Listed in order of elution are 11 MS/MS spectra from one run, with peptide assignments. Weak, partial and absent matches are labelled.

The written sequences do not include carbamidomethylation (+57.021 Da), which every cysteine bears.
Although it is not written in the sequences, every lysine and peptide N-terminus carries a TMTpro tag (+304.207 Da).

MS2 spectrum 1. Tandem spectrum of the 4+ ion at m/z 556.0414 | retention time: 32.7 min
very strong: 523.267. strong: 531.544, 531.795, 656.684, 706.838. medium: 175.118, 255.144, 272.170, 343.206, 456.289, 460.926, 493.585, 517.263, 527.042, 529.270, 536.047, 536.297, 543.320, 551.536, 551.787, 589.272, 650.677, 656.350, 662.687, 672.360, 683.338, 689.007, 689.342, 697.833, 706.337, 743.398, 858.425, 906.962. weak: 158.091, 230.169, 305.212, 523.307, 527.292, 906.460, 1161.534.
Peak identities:
mz,ion
175.118,y1
272.170,y2
343.206,y3
456.289,y4
543.320,y5
672.360,y6
743.398,y7
858.425,y8
1161.534,y11
493.585,b7^3+
517.263,b8^3+
158.091,y1-NH3
255.144,y2-NH3
531.544,precursor-H3PO4^4+
551.536,precursor-H2O^4+
551.787,precursor-NH3^4+
305.212,whole tag
531.795,precursor-H3PO4^4+ 13C
Peptide call: KRS(ph)SSEDAESLAPR
Estimated confidence: 55%
Alternatives: KRSSS(ph)EDAESLAPR 25%; KRSS(ph)SEDAESLAPR 20%
Same sequence; the site is what is uncertain.

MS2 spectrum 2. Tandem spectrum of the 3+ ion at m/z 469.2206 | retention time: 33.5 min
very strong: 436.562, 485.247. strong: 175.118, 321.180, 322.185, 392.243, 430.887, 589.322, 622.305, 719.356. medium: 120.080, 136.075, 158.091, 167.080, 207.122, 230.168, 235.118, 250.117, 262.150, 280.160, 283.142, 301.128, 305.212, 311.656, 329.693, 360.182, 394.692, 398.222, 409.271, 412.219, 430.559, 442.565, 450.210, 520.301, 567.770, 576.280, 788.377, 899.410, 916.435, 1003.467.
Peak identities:
mz,ion
175.118,y1
322.185,y2
485.247,y3
622.305,y4
311.656,y4^2+
719.356,y5
360.182,y5^2+
392.243,b1
520.301,b2
158.091,y1-NH3
788.377,y6-H3PO4
394.692,y6-H3PO4^2+
916.435,y7-H3PO4
589.322,b3-H3PO4
412.219,b5-H3PO4^2+
436.562,precursor-H3PO4^3+
207.122,internal-PH-CO
235.118,internal-PH
301.128,internal-HY
120.080,imm. F
136.075,imm. Y
305.212,whole tag
Peptide call: SQS(ph)PHYFR
Estimated confidence: 99%

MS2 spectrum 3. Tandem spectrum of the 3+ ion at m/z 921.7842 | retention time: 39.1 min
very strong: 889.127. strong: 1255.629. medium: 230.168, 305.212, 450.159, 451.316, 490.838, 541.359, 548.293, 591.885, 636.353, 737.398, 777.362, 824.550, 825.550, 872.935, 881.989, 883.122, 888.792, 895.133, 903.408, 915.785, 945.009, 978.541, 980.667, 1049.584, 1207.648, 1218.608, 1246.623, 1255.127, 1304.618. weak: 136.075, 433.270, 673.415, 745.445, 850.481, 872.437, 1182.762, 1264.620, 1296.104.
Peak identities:
mz,ion
451.316,y1
980.667,y3
490.838,y3^2+
541.359,y4^2+
1182.762,y5
591.885,y5^2+
673.415,y6^2+
745.445,y8^2+
881.989,y11^2+
433.270,b2
548.293,b3
777.362,b5
945.009,y13-H3PO4^2+
903.408,b7-H3PO4
889.127,precursor-H3PO4^3+
915.785,precursor-H2O^3+
136.075,imm. Y
305.212,whole tag
Peptide call: GADNDGS(ph)GSESGYTTPKK
Estimated confidence: 95%

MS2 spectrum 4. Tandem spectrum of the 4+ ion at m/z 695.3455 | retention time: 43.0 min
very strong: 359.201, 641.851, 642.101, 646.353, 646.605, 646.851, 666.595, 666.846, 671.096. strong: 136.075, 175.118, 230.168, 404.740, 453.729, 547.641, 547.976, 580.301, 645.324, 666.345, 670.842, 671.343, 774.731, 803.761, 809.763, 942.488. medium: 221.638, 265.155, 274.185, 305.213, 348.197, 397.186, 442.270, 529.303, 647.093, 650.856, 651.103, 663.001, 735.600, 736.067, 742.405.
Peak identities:
mz,ion
175.118,y1
359.201,y3
397.186,y6^2+
453.729,y7^2+
580.301,y12^3+
442.270,b1
221.638,b1^2+
529.303,b2
265.155,b2^2+
348.197,y6-H3PO4^2+
404.740,y7-H3PO4^2+
942.488,b7-H3PO4
670.842,precursor-H3PO4^4+
305.213,whole tag
671.096,precursor-H3PO4^4+ 13C
671.343,precursor-H3PO4^4+ 13C2
Peptide call: HSLSGSS(ph)PGMKDIPRT(ph)PSR
Estimated confidence: 45%
Alternatives: HSLS(ph)GSSPGMKDIPRT(ph)PSR 25%; HSLSGS(ph)SPGMKDIPRT(ph)PSR 15%
Same sequence; the site is what is uncertain.

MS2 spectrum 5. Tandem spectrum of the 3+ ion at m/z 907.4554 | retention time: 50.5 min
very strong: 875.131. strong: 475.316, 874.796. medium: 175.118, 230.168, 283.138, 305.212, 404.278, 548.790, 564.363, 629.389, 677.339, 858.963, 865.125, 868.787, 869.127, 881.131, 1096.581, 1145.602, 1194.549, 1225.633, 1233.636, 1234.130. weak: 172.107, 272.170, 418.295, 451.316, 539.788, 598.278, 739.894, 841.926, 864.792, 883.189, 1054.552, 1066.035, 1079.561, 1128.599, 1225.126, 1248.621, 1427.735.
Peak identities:
mz,ion
175.118,y1
1194.549,y11
404.278,b1
475.316,b2
629.389,b4
1145.602,b10
1427.735,b13
1096.581,y11-H3PO4
548.790,y11-H3PO4^2+
874.796,precursor-H3PO4^3+
283.138,internal-PGQ
305.212,whole tag
875.131,precursor-H3PO4^3+ 13C
Peptide call: VAPGPSSGSTPGQVPGSSALSS(ph)PRR
Estimated confidence: 55%
Alternatives: VAPGPSSGSTPGQVPGSSALS(ph)SPRR 15%; VAPGPSSGSTPGQVPGSS(ph)ALSSPRR 10%; VAPGPSSGSTPGQVPGS(ph)SALSSPRR 10%
Same sequence; the site is what is uncertain.

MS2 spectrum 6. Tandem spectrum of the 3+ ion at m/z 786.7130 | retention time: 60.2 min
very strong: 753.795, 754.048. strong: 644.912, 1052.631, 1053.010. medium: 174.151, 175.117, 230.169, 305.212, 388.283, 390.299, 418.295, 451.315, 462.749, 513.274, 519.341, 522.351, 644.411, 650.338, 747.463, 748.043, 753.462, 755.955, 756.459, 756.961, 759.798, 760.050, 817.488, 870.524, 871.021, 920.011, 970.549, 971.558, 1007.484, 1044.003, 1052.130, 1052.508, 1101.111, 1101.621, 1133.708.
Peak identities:
mz,ion
175.117,y1
462.749,y8^2+
513.274,y9^2+
650.338,b3-H3PO4
1007.484,b6-H3PO4
754.048,precursor-H3PO4^3+
Peptide call: S(ph)FEVEEVETPNSTPPRR
Estimated confidence: 90%

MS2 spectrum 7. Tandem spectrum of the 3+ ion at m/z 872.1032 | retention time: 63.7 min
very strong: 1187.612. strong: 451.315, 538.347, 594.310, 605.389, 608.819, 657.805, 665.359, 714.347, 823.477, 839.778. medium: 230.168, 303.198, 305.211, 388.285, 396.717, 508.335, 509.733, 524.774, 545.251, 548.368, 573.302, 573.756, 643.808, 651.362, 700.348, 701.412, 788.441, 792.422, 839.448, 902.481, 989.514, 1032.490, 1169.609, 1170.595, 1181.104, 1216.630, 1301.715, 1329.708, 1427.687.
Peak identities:
mz,ion
451.315,y1
538.347,y2
701.412,y3
788.441,y4
902.481,y5
989.514,y6
1187.612,y8
594.310,y8^2+
509.733,b5^2+
545.251,b6^2+
573.756,b7^2+
657.805,b9^2+
1427.687,b10
714.347,b10^2+
1169.609,y8-H2O
1170.595,y8-NH3
792.422,b4-H3PO4
396.717,b4-H3PO4^2+
524.774,b7-H3PO4^2+
573.302,b8-H3PO4^2+
1216.630,b9-H3PO4
608.819,b9-H3PO4^2+
1329.708,b10-H3PO4
665.359,b10-H3PO4^2+
839.448,precursor-H3PO4^3+
305.211,whole tag
839.778,precursor-H3PO4^3+ 13C
Peptide call: RFS(ph)DQAGPAIPTSNSYSK
Estimated confidence: 99%

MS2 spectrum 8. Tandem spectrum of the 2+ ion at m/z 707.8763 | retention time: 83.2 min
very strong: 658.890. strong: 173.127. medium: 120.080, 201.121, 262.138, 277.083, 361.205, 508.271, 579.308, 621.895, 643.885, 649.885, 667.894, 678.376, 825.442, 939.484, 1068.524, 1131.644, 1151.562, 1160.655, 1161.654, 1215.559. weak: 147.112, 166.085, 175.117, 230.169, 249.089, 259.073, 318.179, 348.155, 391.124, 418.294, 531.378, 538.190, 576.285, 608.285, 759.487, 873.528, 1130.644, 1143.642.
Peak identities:
mz,ion
175.117,y1
418.294,b1
531.378,b2
759.487,b4
873.528,b5
658.890,precursor-H3PO4^2+
Peptide call: LIVENLS(ph)SR
Estimated confidence: 60%
Alternatives: LIVENLSS(ph)R 35%
Same sequence; the site is what is uncertain.

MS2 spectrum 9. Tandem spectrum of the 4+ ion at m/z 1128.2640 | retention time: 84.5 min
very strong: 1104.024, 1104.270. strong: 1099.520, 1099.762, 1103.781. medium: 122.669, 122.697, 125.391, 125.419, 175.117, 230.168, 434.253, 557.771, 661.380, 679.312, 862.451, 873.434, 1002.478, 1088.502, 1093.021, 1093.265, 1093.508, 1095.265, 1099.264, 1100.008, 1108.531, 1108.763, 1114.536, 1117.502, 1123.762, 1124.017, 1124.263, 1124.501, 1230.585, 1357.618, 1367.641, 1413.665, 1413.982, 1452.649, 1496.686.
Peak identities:
mz,ion
175.117,y1
873.434,y7
1002.478,y8
1117.502,y9
1230.585,y10
1367.641,y11
1496.686,y12
434.253,b1
661.380,b3
862.451,b5
1114.536,b7
557.771,b7^2+
1357.618,b10
679.312,b10^2+
1123.762,precursor-H2O^4+
1124.017,precursor-NH3^4+
1124.263,precursor-NH3^4+ 13C
Peptide call: ELNSNHDGADETS(ph)EKEQQEAIEHIDEVQNEIDR
Estimated confidence: 60%
Alternatives: ELNSNHDGADET(ph)SEKEQQEAIEHIDEVQNEIDR 30%
Same sequence; the site is what is uncertain.

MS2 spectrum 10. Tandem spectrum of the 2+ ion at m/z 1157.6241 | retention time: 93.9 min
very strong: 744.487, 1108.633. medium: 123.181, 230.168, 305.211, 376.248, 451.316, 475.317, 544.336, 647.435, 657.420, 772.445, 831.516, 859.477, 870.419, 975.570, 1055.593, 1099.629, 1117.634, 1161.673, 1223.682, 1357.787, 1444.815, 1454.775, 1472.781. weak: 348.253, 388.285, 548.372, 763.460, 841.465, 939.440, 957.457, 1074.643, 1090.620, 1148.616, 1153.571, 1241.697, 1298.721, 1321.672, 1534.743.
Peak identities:
mz,ion
451.316,y1
647.435,y3
744.487,y4
831.516,y5
975.570,y7
1074.643,y8
1161.673,y9
1357.787,y11
1444.815,y12
376.248,b1
475.317,b2
870.419,b5
957.457,b6
1153.571,b8
544.336,b3-H3PO4
657.420,b4-H3PO4
772.445,b5-H3PO4
859.477,b6-H3PO4
939.440,b6-H2O
1055.593,b8-H3PO4
1241.697,b10-H3PO4
1321.672,b10-H2O
1298.721,b11-H3PO4
1472.781,b13-H3PO4
348.253,a1
1108.633,precursor-H3PO4^2+
1148.616,precursor-H2O^2+
305.211,whole tag
Peptide call: AVS(ph)LDSPVSVGSSPPVK
Estimated confidence: 99%

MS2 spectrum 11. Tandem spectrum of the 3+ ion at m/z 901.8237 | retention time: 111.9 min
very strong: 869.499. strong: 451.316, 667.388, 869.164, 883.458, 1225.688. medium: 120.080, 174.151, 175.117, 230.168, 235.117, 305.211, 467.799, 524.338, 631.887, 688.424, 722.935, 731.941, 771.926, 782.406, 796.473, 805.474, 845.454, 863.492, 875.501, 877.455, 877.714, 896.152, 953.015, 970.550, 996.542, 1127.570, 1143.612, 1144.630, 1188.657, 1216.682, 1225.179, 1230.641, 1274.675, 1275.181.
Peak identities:
mz,ion
451.316,y1
667.388,y3
782.406,y4
883.458,y5
996.542,y6
1143.612,y7
1230.641,y8
467.799,b3-H3PO4^2+
524.338,b4-H3PO4^2+
631.887,b6-H3PO4^2+
688.424,b7-H3PO4^2+
731.941,b8-H3PO4^2+
771.926,b8-H2O^2+
805.474,b9-H3PO4^2+
845.454,b9-H2O^2+
953.015,b11-NH3^2+
869.164,precursor-H3PO4^3+
896.152,precursor-NH3^3+
120.080,imm. F
305.211,whole tag
869.499,precursor-H3PO4^3+ 13C
Peptide call: QKS(ph)LTNLSFLTDSEK
Estimated confidence: 98%

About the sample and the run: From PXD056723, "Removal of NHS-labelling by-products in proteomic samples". The study covers Homo sapiens and Bos taurus. Sample details: strain: Expi293; material: cell line tryptic peptides; treatment: pooled quench conditions; extract: phosphopeptide enriched (Zr IMAC); pooled channels: Tris, hydroxylamine, methylamine quench. The protease here was trypsin. Acquisition: HCD on Orbitrap Ascend.